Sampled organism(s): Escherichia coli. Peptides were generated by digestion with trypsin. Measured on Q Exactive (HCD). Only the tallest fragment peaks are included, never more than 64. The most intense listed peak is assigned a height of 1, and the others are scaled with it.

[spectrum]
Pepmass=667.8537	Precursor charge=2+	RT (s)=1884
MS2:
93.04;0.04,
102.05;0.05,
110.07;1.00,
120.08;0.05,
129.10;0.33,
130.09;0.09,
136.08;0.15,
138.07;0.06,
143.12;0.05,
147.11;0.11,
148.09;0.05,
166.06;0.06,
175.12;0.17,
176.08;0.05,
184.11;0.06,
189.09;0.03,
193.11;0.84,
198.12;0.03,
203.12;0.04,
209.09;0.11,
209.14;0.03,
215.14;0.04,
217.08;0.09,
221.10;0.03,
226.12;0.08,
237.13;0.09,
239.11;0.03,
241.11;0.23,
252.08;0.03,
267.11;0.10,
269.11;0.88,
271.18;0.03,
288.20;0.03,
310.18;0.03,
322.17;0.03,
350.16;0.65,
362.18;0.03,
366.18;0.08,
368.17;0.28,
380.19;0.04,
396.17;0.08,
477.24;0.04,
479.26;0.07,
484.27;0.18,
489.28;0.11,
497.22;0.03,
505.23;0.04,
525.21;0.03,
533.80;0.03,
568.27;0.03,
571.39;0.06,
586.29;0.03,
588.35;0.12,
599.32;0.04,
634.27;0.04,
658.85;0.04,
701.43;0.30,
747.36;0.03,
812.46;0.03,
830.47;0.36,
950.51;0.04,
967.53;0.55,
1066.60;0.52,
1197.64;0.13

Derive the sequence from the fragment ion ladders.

A neutral mass of 1333.693 Da follows from the precursor at m/z 667.8537 with charge 2+.

y ions in order from the C-terminus, measured from water plus a proton (19.018):
y1 175.12: +156.10 = R
y2 288.20: +113.08 = L/I
y4 489.28: +201.08 = a gap, perhaps N + S
y5 588.35: +99.07 = V
y6 701.43: +113.08 = L/I
y7 830.47: +129.04 = E
y8 967.53: +137.06 = H
y9 1066.60: +99.07 = V
y10 1197.64: +131.04 = M
MH+ exceeds the last y ion by 137.06, corresponding to H

Starting from a proton (1.007), the b series reads from the N-terminus:
b2 269.11: +268.10 = a gap, perhaps H + M
b3 368.17: +99.06 = V
b4 505.23: +137.06 = H
b5 634.27: +129.04 = E
b6 747.36: +113.09 = L/I

These steps get as far as HMVHELV[201.08]LR, leaving the gaps open. Each L may be isoleucine.

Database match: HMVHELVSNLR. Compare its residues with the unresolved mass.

- SN: calculated 201.075, observed 201.08
Whole peptide: calculated 1333.692 Da, measured 1333.693.

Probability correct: 99%
Annotation:
110.07 imm. H
269.11 b(2)+
350.16 b(3)-H2O+
967.53 y(8)+
1066.60 y(9)+
830.47 y(7)+
701.43 y(6)+
368.17 b(3)+
241.11 a(2)+
484.27 y(8)++
175.12 y(1)+
1197.64 y(10)+
588.35 y(5)+
489.28 y(4)+
267.11 internal-HE
237.13 internal-VH
366.18 internal-VHE
479.26 internal-VHEL
102.05 imm. E
599.32 y(10)++
658.85 precursor-H2O++
505.23 b(4)+
380.19 internal-HEL
634.27 b(5)+
950.51 y(8)-NH3+
477.24 a(4)+
288.20 y(2)+
747.36 b(6)+
239.11 internal-HE-CO
533.80 y(9)++
209.14 internal-VH-CO
497.22 internal-MVHE
271.18 y(2)-NH3+
812.46 y(7)-H2O+
362.18 internal-HEL-H2O